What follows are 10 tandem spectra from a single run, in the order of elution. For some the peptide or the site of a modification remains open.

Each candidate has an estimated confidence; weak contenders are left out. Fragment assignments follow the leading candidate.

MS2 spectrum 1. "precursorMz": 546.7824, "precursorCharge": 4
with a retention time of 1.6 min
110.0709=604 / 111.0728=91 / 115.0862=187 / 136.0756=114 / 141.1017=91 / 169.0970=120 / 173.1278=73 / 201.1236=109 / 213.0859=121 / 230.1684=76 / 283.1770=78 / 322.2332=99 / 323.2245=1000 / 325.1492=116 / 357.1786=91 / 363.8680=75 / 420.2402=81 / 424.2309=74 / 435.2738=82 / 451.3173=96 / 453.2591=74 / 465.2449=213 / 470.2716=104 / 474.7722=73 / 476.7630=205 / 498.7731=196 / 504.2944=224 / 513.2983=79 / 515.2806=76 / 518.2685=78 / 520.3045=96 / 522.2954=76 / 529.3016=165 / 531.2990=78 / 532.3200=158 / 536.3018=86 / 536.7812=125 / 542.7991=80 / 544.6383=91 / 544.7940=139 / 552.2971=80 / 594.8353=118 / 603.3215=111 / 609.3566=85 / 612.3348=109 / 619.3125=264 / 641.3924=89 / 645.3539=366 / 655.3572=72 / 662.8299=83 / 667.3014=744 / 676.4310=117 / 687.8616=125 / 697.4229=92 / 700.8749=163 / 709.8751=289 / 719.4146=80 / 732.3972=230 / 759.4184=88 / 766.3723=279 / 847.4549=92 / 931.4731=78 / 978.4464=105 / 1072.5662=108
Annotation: [(470.2716, "y4"), (363.8680, "y9^3"), (594.8353, "y10^2"), (645.3539, "y11^2"), (709.8751, "y12^2"), (759.4184, "y13^2"), (465.2449, "b1"), (667.3014, "b3"), (766.3723, "b4"), (609.3566, "y5-17"), (847.4549, "y7-17"), (424.2309, "y7-17^2"), (1072.5662, "y9-17"), (536.3018, "y9-18^2"), (536.7812, "y9-17^2"), (700.8749, "y12-18^2"), (978.4464, "b6-18"), (110.0709, "immonium H"), (111.0728, "immonium H 13C")]
Best candidate: [TMTpro]-C[Carbamidomethyl]SDVETVPQTHRPTPR [0.90]
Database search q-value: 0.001

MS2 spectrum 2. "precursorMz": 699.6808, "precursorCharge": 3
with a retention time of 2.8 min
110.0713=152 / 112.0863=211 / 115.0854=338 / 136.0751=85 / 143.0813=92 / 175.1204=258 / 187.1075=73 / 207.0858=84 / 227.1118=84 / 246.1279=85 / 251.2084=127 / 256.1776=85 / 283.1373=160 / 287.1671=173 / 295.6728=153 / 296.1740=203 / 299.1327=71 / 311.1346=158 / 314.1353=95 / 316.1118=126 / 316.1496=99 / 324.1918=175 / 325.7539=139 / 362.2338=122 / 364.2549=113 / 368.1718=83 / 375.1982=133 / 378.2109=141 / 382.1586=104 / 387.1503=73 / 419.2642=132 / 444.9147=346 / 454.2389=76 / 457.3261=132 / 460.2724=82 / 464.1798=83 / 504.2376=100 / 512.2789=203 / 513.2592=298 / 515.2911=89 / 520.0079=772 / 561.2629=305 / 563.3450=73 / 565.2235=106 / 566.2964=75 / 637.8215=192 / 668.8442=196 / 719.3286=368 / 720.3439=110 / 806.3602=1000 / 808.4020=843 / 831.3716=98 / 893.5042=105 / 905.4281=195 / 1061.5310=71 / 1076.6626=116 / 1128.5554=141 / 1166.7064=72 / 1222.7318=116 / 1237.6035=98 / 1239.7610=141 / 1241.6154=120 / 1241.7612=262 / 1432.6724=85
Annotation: [(175.1204, "y1"), (375.1982, "y3"), (504.2376, "y4"), (561.2629, "y5"), (719.3286, "y7"), (806.3602, "y8"), (905.4281, "y9"), (419.2642, "b1"), (808.4020, "b5"), (1432.6724, "y13-17"), (831.3716, "y16-17^2"), (637.8215, "b9-17^2"), (563.3450, "a3"), (316.1118, "int GEE"), (387.1503, "int AGEE"), (112.0863, "immonium R-17")]
Best candidate: [TMTpro]-NATGC[Carbamidomethyl]LRN[Deamidated]VSSAGEEAR [0.90]

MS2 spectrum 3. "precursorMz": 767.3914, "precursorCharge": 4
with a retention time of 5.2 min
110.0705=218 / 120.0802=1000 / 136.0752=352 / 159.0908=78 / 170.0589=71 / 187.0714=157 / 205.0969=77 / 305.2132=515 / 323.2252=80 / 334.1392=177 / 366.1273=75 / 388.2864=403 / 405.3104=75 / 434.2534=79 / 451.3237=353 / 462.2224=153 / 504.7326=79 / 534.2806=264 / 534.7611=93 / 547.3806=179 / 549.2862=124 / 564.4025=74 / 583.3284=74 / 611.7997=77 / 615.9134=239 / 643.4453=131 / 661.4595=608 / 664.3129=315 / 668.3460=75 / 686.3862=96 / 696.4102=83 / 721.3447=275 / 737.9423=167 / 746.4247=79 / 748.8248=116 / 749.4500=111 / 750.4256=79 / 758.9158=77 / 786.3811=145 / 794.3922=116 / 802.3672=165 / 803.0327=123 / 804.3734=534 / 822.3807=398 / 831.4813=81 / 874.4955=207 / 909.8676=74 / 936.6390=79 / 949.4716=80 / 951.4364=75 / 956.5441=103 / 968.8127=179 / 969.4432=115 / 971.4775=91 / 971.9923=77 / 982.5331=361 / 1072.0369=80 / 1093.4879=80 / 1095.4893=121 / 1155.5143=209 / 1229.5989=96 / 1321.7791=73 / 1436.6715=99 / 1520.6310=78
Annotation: [(451.3237, "y1"), (564.4025, "y2"), (661.4595, "y3"), (547.3806, "y4^2"), (615.9134, "y5^2"), (737.9423, "y7^2"), (874.4955, "y10^2"), (583.3284, "y10^3"), (434.2534, "b1"), (549.2862, "b2"), (664.3129, "b3"), (721.3447, "b4"), (822.3807, "b5"), (969.4432, "b6"), (1155.5143, "b8"), (1520.6310, "b11"), (802.3672, "b16^3"), (643.4453, "y3-18"), (804.3734, "b5-18"), (951.4364, "b6-18"), (187.0714, "int GE"), (205.0969, "int FG"), (334.1392, "int FGE"), (366.1273, "int YSD"), (110.0705, "immonium H"), (120.0802, "immonium F"), (136.0752, "immonium Y"), (305.2132, "cleaved tag")]
Best candidate: [TMTpro]-EDDGTFGEYSDAEDHK[TMTpro]PLK[TMTpro] with an M+1 precursor [0.99]
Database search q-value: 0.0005

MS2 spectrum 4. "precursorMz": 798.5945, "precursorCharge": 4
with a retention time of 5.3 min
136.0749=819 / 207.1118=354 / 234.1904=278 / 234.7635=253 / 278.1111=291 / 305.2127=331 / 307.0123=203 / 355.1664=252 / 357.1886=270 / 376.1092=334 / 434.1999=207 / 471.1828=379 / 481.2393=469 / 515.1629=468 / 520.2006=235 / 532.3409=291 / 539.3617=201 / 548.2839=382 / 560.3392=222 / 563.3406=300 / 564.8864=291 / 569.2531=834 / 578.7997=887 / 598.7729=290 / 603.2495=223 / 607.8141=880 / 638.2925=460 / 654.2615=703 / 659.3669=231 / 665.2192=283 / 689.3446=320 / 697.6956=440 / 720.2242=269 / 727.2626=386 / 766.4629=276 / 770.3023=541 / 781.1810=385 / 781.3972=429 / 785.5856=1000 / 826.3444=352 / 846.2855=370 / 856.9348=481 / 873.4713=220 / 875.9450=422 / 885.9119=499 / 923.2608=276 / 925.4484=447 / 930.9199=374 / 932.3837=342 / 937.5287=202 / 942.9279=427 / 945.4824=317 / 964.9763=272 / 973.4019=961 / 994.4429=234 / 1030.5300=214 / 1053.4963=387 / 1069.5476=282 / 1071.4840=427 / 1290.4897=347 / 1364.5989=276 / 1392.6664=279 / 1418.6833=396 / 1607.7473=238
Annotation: [(434.1999, "y4"), (638.2925, "y6"), (973.4019, "y9"), (654.2615, "y12^2"), (766.4629, "b4"), (937.5287, "b7"), (607.8141, "b10^2"), (689.3446, "b11^2"), (1607.7473, "b13"), (885.9119, "b14^2"), (942.9279, "b15^2"), (1290.4897, "y12-17"), (136.0749, "immonium Y"), (305.2127, "cleaved tag")]
Best candidate: [TMTpro]-R[Methyl]GAYGGGYGGYDDYNGYNDGYGFGSDR [0.35]

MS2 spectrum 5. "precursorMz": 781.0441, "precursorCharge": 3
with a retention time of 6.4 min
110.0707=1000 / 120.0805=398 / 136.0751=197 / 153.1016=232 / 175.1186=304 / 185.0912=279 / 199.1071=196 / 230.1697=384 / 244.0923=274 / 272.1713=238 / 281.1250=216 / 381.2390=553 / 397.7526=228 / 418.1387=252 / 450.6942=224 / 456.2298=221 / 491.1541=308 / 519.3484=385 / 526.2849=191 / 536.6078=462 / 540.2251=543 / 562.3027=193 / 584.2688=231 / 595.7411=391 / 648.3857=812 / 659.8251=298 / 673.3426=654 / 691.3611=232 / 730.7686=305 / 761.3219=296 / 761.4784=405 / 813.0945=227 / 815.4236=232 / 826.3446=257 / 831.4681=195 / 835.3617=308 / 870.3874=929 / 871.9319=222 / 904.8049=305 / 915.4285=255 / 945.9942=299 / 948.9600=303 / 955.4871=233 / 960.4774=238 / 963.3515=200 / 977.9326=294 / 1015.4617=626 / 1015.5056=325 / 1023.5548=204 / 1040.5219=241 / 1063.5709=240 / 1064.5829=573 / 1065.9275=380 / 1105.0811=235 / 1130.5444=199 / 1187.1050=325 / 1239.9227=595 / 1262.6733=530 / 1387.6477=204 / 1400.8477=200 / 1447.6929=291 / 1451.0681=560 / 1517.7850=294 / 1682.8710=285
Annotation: [(175.1186, "y1"), (272.1713, "y2"), (835.3617, "y7"), (540.2251, "y9^2"), (519.3484, "b2"), (648.3857, "b3"), (761.4784, "b4"), (1064.5829, "b7"), (1262.6733, "b9")]
Best candidate: [TMTpro]-TIEISSEPTPM[Oxidation]DEMSTPR [0.75]; alternatively [TMTpro]-TIEISSEPTPMDEM[Oxidation]STPR [0.10]; alternatively [TMTpro]-TIEISSEPTP[Oxidation]MDEMSTPR [0.05]
Too few site-determining ions to place the modification firmly.

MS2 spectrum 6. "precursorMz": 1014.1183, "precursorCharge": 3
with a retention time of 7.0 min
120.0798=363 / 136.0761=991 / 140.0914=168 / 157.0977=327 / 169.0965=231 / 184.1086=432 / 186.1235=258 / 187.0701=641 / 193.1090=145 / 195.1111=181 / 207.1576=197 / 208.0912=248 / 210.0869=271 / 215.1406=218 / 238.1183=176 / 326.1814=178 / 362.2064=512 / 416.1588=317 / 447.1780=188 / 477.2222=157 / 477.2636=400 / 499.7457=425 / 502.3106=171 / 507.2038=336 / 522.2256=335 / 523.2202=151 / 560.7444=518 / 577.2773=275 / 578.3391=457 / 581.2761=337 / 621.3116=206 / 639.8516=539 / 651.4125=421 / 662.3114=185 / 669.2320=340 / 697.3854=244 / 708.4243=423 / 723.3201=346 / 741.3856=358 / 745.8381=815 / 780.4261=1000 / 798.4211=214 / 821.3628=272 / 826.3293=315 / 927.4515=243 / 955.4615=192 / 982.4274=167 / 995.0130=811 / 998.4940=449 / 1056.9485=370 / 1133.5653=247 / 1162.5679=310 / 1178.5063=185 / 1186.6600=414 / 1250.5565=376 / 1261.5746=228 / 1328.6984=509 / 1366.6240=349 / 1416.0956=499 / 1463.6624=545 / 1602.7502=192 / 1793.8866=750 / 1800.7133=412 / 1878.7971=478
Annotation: [(577.2773, "y4"), (1463.6624, "y13"), (1878.7971, "y17"), (1056.9485, "y19^2"), (578.3391, "b2"), (741.3856, "b3"), (798.4211, "b4"), (927.4515, "b5"), (998.4940, "b6"), (1178.5063, "y10-17"), (723.3201, "y13-18^2"), (416.1588, "int PAC[Carbamidomethyl]S"), (136.0761, "immonium Y")]
Best candidate: [TMTpro]-C[Carbamidomethyl]LYGEAYPAC[Carbamidomethyl]SPGNTSTAEEELC[Carbamidomethyl]R with an M+1 precursor [0.90]
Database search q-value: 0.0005

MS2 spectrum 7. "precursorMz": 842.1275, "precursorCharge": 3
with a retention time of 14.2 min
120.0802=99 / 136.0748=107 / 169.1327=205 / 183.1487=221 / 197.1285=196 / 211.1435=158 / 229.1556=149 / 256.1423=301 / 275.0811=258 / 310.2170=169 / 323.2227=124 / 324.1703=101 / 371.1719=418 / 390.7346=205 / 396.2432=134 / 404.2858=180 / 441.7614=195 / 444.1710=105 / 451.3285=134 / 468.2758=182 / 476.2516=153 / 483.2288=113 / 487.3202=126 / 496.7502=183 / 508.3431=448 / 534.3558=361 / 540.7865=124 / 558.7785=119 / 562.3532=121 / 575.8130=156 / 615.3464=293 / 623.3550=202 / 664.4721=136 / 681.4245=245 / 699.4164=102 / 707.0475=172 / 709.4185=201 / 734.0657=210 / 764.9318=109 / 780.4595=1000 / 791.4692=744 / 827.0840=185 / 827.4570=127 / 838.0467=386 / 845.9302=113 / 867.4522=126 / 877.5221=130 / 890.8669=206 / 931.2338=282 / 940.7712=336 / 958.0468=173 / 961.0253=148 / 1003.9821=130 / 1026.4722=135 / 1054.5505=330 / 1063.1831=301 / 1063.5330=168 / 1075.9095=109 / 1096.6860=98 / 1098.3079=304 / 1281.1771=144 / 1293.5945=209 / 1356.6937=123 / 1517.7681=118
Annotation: [(451.3285, "y1"), (508.3431, "y2"), (791.4692, "y4"), (396.2432, "y4^2"), (476.2516, "y5^2"), (404.2858, "b1"), (562.3532, "b3"), (709.4185, "b4"), (780.4595, "b5"), (877.5221, "b6"), (1517.7681, "y10-17"), (534.3558, "a3"), (681.4245, "a4"), (444.1710, "int C[Carbamidomethyl]PW"), (120.0802, "immonium F")]
Best candidate: [TMTpro]-VSAFAPIC[Carbamidomethyl]NPVLC[Carbamidomethyl]PWGK[TMTpro] [0.99]
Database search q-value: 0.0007

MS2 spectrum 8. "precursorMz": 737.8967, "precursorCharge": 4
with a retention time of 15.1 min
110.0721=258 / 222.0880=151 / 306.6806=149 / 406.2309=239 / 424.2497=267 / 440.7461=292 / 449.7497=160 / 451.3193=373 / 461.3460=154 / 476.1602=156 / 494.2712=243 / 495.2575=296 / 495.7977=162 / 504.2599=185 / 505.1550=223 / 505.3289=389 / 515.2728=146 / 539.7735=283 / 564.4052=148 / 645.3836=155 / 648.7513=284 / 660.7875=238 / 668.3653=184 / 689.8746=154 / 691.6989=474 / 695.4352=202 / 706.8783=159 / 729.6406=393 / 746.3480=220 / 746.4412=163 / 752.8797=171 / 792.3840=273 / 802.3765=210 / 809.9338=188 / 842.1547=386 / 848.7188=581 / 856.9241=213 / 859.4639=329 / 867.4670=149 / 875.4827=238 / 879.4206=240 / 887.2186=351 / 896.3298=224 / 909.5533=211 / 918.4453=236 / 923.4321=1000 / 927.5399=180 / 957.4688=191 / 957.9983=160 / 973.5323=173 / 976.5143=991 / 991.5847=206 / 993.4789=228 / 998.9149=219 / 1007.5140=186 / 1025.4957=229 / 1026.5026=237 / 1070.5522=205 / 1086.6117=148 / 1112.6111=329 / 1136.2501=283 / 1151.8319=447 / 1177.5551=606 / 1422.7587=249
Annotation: [(451.3193, "y1"), (668.3653, "y3"), (1070.5522, "y7"), (505.3289, "b2"), (746.4412, "b5"), (1007.5140, "b7"), (689.8746, "y11-18^2")]
Best candidate: [TMTpro]-VTPGSTC[Carbamidomethyl]AVFGLGGVGLSAIMGC[Carbamidomethyl]K[TMTpro] with an M+1 precursor [0.85]
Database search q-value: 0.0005

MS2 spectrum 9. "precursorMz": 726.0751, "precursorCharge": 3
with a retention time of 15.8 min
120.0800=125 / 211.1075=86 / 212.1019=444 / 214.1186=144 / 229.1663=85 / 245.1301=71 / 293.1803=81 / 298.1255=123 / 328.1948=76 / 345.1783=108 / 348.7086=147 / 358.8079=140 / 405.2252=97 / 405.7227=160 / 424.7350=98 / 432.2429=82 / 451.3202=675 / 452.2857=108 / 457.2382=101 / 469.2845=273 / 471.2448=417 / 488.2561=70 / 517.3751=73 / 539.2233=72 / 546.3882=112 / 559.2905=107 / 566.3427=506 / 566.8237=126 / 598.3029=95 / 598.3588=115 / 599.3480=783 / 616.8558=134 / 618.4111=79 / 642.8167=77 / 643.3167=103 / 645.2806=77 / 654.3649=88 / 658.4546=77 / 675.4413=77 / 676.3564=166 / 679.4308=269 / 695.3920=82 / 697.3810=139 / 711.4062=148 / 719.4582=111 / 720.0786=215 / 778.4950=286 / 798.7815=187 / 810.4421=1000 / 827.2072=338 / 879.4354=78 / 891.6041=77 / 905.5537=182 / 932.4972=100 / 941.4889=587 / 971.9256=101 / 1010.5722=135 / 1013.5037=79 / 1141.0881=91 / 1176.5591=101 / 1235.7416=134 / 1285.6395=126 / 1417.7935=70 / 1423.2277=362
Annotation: [(451.3202, "y1"), (566.3427, "y2"), (679.4308, "y3"), (778.4950, "y4"), (1235.7416, "y8"), (452.2857, "b1"), (599.3480, "b2"), (810.4421, "b4"), (941.4889, "b5"), (1285.6395, "b8"), (720.0786, "p-18^3"), (212.1019, "int PN"), (214.1186, "int VN"), (245.1301, "int FP"), (120.0800, "immonium F")]
Best candidate: [TMTpro]-FFPNMVNMIVLDK[TMTpro] [0.99]
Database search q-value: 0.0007

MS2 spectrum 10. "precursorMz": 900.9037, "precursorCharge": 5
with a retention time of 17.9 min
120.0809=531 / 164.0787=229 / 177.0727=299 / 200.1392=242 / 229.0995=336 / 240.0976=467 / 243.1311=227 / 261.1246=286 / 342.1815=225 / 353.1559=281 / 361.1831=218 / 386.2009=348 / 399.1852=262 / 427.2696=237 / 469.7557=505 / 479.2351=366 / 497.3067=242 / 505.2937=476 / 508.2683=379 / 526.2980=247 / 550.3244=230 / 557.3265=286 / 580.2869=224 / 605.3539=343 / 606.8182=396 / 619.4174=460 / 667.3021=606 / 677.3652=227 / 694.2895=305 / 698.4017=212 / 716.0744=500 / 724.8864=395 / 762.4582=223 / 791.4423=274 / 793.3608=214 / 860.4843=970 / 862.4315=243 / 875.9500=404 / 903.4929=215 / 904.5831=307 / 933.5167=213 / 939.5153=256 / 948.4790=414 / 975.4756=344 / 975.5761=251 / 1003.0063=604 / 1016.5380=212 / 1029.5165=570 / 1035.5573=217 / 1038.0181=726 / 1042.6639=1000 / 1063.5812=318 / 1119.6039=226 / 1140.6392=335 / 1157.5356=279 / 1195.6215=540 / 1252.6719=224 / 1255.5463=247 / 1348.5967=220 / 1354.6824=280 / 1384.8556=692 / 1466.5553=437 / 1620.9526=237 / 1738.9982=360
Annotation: [(1042.6639, "y6"), (505.2937, "b2"), (1119.6039, "b7-18"), (120.0809, "immonium F")]
Best candidate: [TMTpro]-EAVWFLSNITAGNQQQVQAVIDANLVPMIIHLLDK[TMTpro] with an M+3 precursor [0.55]

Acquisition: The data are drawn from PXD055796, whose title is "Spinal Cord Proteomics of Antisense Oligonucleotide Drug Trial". Sample source (organism): Homo sapiens. Conditions of this sample: run type: fraction series; material: spinal cord tissue; extract: high-pH reversed-phase peptide fraction; fraction: 49. Digestion of the proteins employed trypsin. Fragmentation was carried out by HCD, with Orbitrap Astral as the instrument.